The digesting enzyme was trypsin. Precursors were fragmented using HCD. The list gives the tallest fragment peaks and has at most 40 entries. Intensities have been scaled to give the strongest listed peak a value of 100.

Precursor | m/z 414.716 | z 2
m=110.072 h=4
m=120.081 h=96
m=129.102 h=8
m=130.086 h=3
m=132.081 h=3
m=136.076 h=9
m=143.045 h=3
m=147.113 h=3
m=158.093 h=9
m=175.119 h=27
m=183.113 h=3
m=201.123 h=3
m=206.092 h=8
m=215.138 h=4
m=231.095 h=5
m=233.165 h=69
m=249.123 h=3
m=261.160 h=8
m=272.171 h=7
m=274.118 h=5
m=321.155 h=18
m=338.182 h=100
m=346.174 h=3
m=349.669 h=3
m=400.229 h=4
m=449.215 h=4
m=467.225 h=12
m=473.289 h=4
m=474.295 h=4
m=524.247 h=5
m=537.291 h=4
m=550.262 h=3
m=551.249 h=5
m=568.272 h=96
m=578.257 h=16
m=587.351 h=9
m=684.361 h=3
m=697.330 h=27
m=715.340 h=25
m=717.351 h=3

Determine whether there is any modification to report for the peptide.
No modifications to list.

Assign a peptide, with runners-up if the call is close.
LFTEYR (prob. 99%)

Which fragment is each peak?
338.18 is y2+ | 120.08 is immonium F | 568.27 is y4+ | 233.17 is a2+ | 175.12 is y1+ | 697.33 is y5-H2O+ | 715.34 is y5+ | 321.16 is y2-NH3+ | 467.23 is y3+ | 136.08 is immonium Y | 158.09 is y1-NH3+ | 261.16 is b2+ | 231.10 is int(TE) | 551.25 is y4-NH3+ | 449.22 is y3-H2O+ | 249.12 is int(FT) | 550.26 is y4-H2O+

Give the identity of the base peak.
mz=338.182; ion=y2+; description=the last 2 residues (YR), charge 1+

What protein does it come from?
TRPM8 channel-associated factor 1 (TCAF1, Q9Y4C2), residues 848 to 853.

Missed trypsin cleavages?
None were missed.

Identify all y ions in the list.
y1, y2, y3, y4 and y5.